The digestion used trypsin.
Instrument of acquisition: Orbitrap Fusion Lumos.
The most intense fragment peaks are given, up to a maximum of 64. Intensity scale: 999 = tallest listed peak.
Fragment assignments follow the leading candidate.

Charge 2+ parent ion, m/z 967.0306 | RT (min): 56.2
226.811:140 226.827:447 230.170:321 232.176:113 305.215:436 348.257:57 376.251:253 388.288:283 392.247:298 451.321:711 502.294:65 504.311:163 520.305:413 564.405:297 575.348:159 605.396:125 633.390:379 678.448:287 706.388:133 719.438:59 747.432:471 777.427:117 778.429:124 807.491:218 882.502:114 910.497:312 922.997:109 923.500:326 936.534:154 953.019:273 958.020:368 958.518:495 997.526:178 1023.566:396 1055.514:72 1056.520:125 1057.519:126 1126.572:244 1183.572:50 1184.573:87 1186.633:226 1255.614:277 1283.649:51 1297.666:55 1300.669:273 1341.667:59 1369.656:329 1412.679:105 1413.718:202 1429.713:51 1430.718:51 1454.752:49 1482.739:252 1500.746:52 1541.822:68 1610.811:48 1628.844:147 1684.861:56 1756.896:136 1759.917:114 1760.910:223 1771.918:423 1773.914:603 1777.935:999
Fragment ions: 451.32 is y_1 +K(+304.21) | 564.41 is y_2 +L | 678.45 is y_3 +N | 807.49 is y_4 +E | 936.53 is y_5 +E | 1023.57 is y_6 +S | 1186.63 is y_7 +Y | 1300.67 is y_8 +N | 1541.82 is y_10 +QL | 392.25 is b_1 +(+304.21)-S | 520.31 is b_2 +Q | 633.39 is b_3 +L | 747.43 is b_4 +N | 910.50 is b_5 +Y | 997.53 is b_6 +S | 1126.57 is b_7 +E | 1255.61 is b_8 +E | 1369.66 is b_9 +N | 1482.74 is b_10 +L | 1283.65 is y_8-17 | 502.29 is b_2-18 | 605.40 is a_3 | 719.44 is a_4 | 882.50 is a_5 | 1341.67 is a_9 | 1454.75 is a_10 | 958.02 is precursor-18^2 | 958.52 is precursor-17^2 | 305.22 is cleaved tag
Suggested sequence: (+304.21)-SQLNYSEENLK(+304.21)
Confidence: confident, 99%
PTMs: a TMTpro tag on the N-terminus and a TMTpro tag on K11
Chemical formula: C72[13C]14H139N17[15N]4O28
Theoretical neutral mass: 1932.0450 Da
Precursor mass error: +0.9 ppm
Precursor neutral mass: 1932.047 Da
Order not fixed by the main ion series: none